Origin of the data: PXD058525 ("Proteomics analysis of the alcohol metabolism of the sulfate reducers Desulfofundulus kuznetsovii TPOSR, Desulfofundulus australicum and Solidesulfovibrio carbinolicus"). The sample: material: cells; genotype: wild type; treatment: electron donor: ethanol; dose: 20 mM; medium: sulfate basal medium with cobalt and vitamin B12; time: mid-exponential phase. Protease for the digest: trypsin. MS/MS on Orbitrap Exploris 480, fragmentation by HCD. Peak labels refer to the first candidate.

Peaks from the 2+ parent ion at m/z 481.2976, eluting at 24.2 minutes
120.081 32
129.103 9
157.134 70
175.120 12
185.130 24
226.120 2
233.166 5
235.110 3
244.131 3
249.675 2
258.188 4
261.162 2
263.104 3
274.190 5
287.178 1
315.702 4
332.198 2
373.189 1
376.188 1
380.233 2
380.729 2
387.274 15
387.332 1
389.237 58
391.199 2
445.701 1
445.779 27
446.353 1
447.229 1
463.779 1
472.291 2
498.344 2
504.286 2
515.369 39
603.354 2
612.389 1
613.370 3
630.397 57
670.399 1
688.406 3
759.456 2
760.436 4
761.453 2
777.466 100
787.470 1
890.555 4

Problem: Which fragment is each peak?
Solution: 175.120 y1 +R; 274.190 y2 +V; 387.274 y3 +L; 515.369 y4 +K; 258.188 y4++; 630.397 y5 +D; 315.702 y5++; 777.466 y6 +F; 389.237 y6++; 890.555 y7 +L; 445.779 y7++; 185.130 b2 +AL; 332.198 b3 +F; 447.229 b4 +D; 688.406 b6 +KL; 787.470 b7 +V; 498.344 y4-NH3; 249.675 y4-NH3++; 612.389 y5-H2O; 613.370 y5-NH3; 759.456 y6-H2O; 760.436 y6-NH3; 380.233 y6-H2O++; 670.399 b6-H2O; 157.134 a2; 472.291 precursor-H2O++; 233.166 internal LF-CO; 235.110 internal FD-CO; 244.131 internal DK; 261.162 internal LF; 263.104 internal FD; 376.188 internal LFD; 391.199 internal FDK; 504.286 internal LFDK; 120.081 immonium F

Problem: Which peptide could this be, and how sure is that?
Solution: ALFDKLVR, probability 0.99